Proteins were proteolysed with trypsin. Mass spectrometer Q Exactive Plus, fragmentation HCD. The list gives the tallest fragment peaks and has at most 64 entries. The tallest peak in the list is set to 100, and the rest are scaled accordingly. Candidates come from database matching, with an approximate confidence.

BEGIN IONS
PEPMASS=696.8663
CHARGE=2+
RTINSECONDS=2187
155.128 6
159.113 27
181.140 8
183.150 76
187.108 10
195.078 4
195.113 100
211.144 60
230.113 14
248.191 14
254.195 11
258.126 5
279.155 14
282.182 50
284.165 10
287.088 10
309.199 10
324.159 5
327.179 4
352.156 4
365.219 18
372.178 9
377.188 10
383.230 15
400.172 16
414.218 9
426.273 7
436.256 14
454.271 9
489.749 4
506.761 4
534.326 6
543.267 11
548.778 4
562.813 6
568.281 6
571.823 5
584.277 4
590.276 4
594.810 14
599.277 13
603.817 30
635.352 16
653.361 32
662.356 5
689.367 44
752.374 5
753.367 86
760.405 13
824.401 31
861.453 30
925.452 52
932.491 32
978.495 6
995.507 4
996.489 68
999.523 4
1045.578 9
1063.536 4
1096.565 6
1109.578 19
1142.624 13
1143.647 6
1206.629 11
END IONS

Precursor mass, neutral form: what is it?
That works out to 1391.718 Da: (m/z − 1.00728) × 2.

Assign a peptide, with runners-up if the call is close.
{"SVPLATAPM[+15.9949]AEQR[+6.0201]": "very strong"}

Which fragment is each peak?
159.113 a2; 181.140 y1; 187.108 b2; 282.182 int(PLA); 284.165 b3; 309.199 y2; 377.188 y6++; 383.230 int(PLAT); 594.810 y11-H2O++; 603.817 y11++; 689.367 y6-CH4SO; 753.367 y6; 760.405 y7-CH4SO; 824.401 y7; 861.453 y8-CH4SO; 925.452 y8; 932.491 y9-CH4SO; 996.489 y9; 1045.578 y10-CH4SO; 1109.578 y10; 1142.624 y11-CH4SO; 1206.629 y11

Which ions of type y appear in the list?
y1, y2, y6, y7, y8, y9, y10 and y11.

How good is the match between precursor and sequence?
With a calculated m/z of 696.8660, the error comes to +0.4 ppm.

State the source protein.
Coatomer subunit gamma-1 (COPG1, Q9Y678), residues 578 to 590.

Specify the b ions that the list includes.
b2 and b3.